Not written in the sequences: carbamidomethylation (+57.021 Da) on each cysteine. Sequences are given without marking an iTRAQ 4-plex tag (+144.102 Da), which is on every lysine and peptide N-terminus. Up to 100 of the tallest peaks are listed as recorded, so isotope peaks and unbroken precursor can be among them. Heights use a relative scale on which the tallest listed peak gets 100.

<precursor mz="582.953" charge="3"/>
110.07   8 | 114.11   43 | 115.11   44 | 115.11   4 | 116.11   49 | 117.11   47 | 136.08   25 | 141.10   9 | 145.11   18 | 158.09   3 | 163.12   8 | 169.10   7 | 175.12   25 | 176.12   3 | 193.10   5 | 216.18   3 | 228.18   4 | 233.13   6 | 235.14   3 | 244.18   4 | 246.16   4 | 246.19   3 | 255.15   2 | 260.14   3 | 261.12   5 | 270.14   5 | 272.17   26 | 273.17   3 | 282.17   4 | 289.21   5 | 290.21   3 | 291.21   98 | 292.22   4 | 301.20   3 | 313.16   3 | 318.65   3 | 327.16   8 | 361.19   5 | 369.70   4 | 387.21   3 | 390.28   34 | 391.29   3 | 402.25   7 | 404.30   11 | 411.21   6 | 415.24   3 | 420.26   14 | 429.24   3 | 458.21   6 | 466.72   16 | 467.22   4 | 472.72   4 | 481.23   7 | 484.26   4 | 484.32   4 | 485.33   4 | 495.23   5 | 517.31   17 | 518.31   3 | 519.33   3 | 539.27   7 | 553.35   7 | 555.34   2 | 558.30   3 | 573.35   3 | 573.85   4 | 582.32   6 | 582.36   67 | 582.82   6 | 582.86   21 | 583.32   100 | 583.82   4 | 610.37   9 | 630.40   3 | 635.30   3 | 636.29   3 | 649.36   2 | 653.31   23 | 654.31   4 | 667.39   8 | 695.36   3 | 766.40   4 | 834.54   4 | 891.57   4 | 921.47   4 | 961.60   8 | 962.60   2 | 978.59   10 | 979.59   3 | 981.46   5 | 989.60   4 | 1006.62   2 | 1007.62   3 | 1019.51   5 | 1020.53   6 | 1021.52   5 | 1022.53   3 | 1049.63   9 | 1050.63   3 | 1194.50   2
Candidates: {"HEQNID[Dehydrated]CGGGYVK": "90%"}
Share of listed intensity explained: 46%
Bonds covered: 10 of 12
Measured neutral mass: 1745.837 Da
Residues whose order the peaks leave open: D6-G8
Marked peaks:
291.21 y1
116.11 reporter
117.11 reporter
115.11 reporter
114.11 reporter
390.28 y2
136.08 immonium Y
653.31 b4
145.11 tag ion
610.37 y4
110.07 immonium H
667.39 y5
327.16 b4^2+
553.35 y3
539.27 b3
411.21 b2
270.14 b3^2+
981.46 y8
654.31 b4 M+1
292.22 y1 M+1
282.17 b1
766.40 b5
115.11 reporter
636.29 b4-NH3
635.30 b4-H2O
318.65 b4-NH3^2+
391.29 y2 M+1
1194.50 b10

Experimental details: The specimen is from Mus musculus. Experimental condition: material: sperm; itraq mix: Cmtm4 knockout and wild type. Digestion protease: trypsin. The mass spectrometer used for acquisition was Q Exactive.